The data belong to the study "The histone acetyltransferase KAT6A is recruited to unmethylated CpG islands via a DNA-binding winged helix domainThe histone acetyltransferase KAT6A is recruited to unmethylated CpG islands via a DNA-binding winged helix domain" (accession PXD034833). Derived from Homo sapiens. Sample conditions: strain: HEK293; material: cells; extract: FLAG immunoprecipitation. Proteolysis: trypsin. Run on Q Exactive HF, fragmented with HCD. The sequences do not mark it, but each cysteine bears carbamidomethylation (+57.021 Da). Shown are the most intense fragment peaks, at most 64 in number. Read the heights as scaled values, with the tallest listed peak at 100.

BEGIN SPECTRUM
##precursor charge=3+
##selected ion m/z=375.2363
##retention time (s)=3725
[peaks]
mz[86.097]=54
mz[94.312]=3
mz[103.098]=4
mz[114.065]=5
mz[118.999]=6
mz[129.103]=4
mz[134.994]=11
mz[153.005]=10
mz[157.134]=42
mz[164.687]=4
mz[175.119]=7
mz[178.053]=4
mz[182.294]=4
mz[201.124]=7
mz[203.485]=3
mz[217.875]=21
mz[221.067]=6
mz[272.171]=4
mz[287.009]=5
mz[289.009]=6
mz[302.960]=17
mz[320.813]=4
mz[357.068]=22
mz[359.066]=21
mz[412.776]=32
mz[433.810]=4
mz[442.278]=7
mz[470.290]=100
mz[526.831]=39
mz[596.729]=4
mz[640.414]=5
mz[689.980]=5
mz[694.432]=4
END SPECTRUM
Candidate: ALDLLRGLPR
P(correct): 99%
Modified residues: none | Chemical formula: C50H90N16O13 | Precursor error: -0.2 ppm | Matched intensity: 61% | Cleavages seen: 6 of 9 | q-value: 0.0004 | Protein: Large ribosomal subunit protein uL15m (MRPL15, Q9P015) | Protein positions: 12-21
Interpreted peaks: 470.290 (y8²⁺) | 86.097 (immonium L/I) | 157.134 (a2) | 526.831 (y9²⁺) | 412.776 (y7²⁺) | 175.119 (y1) | 442.278 (y4) | 694.432 (y6-NH3) | 272.171 (y2)